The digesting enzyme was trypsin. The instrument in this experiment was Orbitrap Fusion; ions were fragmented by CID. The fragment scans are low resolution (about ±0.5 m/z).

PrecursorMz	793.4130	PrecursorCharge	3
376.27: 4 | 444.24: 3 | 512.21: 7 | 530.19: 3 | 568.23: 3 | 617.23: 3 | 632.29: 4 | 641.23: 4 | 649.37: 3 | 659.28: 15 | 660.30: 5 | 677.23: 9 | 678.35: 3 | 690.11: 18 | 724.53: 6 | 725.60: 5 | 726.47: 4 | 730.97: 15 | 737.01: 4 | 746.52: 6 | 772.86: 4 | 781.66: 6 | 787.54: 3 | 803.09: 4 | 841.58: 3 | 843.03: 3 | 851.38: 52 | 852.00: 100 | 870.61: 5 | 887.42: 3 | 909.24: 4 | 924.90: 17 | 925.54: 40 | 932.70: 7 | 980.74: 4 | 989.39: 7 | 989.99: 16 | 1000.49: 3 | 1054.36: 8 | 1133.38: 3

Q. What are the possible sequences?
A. LGTEEFPLIDQTFYPNHK(tmt)
Estimated confidence: confident, 99%

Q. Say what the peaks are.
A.
376.27  y1
512.21  b5-H2O
530.19  b5
659.28  b6-H2O
660.30  b6-H2O isotope
677.23  b6
678.35  b6 isotope
690.11  y9^2+
724.53  y4
730.97  y16-H2O^3+
803.09  y11^2+
851.38  y12^2+
924.90  y13^2+ or b16-H2O^2+
989.99  y14^2+
1000.49  b9
1054.36  y15^2+